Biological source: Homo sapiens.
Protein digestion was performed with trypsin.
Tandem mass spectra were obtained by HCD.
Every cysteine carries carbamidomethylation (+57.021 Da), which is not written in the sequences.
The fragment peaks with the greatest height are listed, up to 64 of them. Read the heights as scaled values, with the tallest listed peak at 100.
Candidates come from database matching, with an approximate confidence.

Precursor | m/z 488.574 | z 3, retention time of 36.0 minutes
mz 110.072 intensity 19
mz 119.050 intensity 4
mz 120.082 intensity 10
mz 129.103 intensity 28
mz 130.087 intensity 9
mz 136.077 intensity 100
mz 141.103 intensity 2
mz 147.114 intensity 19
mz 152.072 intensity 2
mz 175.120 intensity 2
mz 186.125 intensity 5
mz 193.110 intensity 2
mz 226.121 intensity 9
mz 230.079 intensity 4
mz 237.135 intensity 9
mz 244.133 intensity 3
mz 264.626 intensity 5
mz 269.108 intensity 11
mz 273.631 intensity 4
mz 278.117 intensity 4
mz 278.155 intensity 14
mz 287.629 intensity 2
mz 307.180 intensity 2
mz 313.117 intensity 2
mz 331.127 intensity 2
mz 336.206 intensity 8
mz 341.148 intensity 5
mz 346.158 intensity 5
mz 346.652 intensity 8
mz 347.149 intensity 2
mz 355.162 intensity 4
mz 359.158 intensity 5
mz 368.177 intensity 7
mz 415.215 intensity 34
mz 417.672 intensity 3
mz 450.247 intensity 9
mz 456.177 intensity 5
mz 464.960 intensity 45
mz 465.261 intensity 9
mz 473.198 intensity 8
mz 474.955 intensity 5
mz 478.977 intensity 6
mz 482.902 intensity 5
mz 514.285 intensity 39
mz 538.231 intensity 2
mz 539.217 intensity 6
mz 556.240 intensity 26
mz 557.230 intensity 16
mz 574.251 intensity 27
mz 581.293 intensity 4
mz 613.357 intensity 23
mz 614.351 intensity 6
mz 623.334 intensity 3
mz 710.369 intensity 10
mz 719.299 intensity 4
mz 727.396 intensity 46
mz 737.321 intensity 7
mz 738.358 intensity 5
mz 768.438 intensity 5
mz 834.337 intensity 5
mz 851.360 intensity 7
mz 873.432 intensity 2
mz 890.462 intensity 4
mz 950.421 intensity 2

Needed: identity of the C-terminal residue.
Residue: lysine (K).

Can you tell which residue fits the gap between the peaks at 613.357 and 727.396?
The match is asparagine (N): gap 114.039, residue mass 114.043.

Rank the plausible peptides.
DKDNTYNVVHMK, probability 99%

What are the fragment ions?
Y immonium 136.077, y6 727.396, y4 514.285, y3 415.215, y1-H2O 129.103, b5 574.251, b5-H2O 556.240, y5 613.357, y1 147.114, H immonium 110.072, b5-NH3 557.230, y2 278.155, internal HM 269.108, y6-NH3 710.369, y1-NH3 130.087, internal VH 237.135, internal NVVH 450.247, b2-H2O 226.121, b4 473.198, internal VVH 336.206, internal VHM 368.177, b7 851.360, b6 737.321, b3-H2O 341.148, b4-NH3 456.177, precursor-NH3+++ 482.902, b7-NH3 834.337, b3 359.158, internal YN 278.117, internal DN 230.079, y7 890.462, b6-H2O 719.299, b2 244.133, b7-NH3++ 417.672, internal DNT 331.127, b8 950.421, y7-NH3 873.432, b5++ 287.629, internal DNT-H2O 313.117, y5++ 307.180

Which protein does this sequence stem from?
Dual specificity tyrosine-phosphorylation-regulated kinase 4 (DYRK4, Q9NR20), residues 159 to 170.

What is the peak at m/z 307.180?
m/z 307.180 is labelled y5++, which refers to the last 5 residues (VVHMK), charge 2+.

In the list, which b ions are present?
b2, b3, b4, b5, b6, b7 and b8.

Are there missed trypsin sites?
Total missed: 1 (after K2).